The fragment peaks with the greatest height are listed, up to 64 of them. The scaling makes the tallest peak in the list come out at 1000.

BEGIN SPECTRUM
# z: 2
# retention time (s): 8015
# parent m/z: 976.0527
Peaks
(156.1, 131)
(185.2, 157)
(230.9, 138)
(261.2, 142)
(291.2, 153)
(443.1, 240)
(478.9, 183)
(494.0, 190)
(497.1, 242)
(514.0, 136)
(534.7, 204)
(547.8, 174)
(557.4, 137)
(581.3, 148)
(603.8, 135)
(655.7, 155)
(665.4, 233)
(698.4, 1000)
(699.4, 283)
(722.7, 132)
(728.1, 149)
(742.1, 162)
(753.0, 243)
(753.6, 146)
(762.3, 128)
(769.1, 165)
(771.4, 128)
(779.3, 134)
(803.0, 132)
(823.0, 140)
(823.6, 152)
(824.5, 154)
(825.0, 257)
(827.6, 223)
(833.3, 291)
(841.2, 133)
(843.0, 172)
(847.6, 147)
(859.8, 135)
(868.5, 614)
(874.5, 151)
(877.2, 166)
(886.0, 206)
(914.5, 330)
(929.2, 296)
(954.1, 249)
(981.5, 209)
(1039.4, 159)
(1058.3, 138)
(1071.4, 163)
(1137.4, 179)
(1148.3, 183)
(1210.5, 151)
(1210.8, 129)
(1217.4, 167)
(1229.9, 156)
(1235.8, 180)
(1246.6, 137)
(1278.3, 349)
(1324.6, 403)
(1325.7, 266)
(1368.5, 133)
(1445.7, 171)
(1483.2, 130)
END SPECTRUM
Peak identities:
y6	698.4
y8 +GL	868.5
y9 +I	981.5
y11 +ND	1210.5
y12 +N	1324.6
y16++	833.3
b2 +LA	185.2
b6	514.0
b6-NH3	497.1
b15-H2O	1445.7
y6 13C	699.4
y12 13C	1325.7
Candidate: LATGGNLNNDIGLPLTVLR, 90%
Mods: none; Theoretical neutral mass: 1950.0898 Da; Precursor error: +0.5 ppm; Explained intensity: 30%; Bonds covered: 8 of 18; From protein: UDP-N-acetylmuramoyl-tripeptide--D-alanyl-D-alanine ligase (murF, Q0K6M0); Position in protein: 137-155; Organism: Cupriavidus necator

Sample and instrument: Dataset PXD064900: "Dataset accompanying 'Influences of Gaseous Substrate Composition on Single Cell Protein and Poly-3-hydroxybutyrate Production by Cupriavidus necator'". Organism of origin: Cupriavidus necator H16. Cell lysis and trypsin digestion by pressure cycling; nanoLC 240 min on Ultimate 3000 with Orbitrap Fusion Lumos, data-dependent OT-IT acquisition; label-free quantification in Proteome Discoverer. Conditions of this sample: strain: H16 (ATCC 17699); material: cell pellet; medium: defined minimal medium DSM 55 modified. Protease used: trypsin. Spectra from Orbitrap Fusion Lumos. MS2 resolution: low (0.5 m/z tolerance).